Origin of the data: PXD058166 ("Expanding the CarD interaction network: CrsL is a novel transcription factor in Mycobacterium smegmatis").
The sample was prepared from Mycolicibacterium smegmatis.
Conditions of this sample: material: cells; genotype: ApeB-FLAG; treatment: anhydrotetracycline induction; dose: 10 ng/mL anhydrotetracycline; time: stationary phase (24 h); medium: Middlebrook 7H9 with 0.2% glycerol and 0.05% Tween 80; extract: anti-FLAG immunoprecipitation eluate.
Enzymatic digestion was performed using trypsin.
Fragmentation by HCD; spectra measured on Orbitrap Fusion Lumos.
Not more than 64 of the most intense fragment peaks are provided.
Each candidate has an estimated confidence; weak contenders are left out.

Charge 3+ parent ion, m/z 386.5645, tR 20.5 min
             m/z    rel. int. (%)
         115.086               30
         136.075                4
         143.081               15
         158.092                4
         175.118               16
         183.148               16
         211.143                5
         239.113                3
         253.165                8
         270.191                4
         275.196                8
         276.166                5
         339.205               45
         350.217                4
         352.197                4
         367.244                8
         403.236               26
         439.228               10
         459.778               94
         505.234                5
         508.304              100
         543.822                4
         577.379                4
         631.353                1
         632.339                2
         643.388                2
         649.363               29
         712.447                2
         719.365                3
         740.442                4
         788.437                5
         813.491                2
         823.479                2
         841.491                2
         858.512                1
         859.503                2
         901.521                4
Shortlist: {"AAPIRPLYTR": 0.99}
PTMs: none
Elemental formula: C53H88N16O13
Error: -0.0 ppm
Intensity explained: 90%
Cleavages seen: 8 of 9
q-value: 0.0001
Organism: Mycolicibacterium smegmatis
Measured neutral mass: 1156.672 Da
Peak assignments: {"508.304": "y8^2", "459.778": "y7^2", "339.205": "y8^3", "115.086": "a2", "649.363": "y5", "403.236": "y6^2", "183.148": "int. PI-CO", "175.118": "y1", "143.081": "b2", "439.228": "y3", "367.244": "int. PIR", "211.143": "int. PI", "276.166": "y2", "788.437": "y6-NH3", "136.075": "imm(Y)", "543.822": "y9^2", "577.379": "int. PIRPL", "740.442": "int. PIRPLY", "158.092": "y1-NH3", "270.191": "int. IR", "901.521": "y7-NH3", "632.339": "y5-NH3", "631.353": "y5-H2O"}